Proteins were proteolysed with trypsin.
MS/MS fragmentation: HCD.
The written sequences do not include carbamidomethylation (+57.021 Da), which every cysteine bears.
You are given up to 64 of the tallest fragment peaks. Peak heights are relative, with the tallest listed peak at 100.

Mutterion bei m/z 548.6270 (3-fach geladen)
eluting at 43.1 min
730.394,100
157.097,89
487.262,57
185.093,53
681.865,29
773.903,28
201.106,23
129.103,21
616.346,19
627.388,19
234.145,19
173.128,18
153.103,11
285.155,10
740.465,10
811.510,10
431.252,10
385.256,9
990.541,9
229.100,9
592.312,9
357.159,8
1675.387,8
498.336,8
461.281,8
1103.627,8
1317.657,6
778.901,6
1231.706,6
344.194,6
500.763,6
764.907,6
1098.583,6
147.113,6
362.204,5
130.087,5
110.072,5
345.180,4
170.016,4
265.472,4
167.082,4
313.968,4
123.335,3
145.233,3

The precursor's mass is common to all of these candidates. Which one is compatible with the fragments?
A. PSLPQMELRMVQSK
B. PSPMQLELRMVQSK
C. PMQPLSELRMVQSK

Pick B, PSPMQLELRMVQSK. The matched b and y ions number 9 for A, 12 for B and 9 for C.

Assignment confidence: 0.99
Identified fragments:
ion	m/z
y1	147.113
y2	234.145
y3	362.204
y5	592.312
y7++	431.252
y8	990.541
y9	1103.627
y10++	616.346
y11++	681.865
y12++	730.394
y13++	773.903
b2	185.093
y1-H2O	129.103
y1-NH3	130.087
y3-H2O	344.194
y3-NH3	345.180
y8-NH3++	487.262
y13-H2O++	764.907
b2-H2O	167.082
a2	157.097
int. PM-CO	201.106
int. PM	229.100
int. PMQ	357.159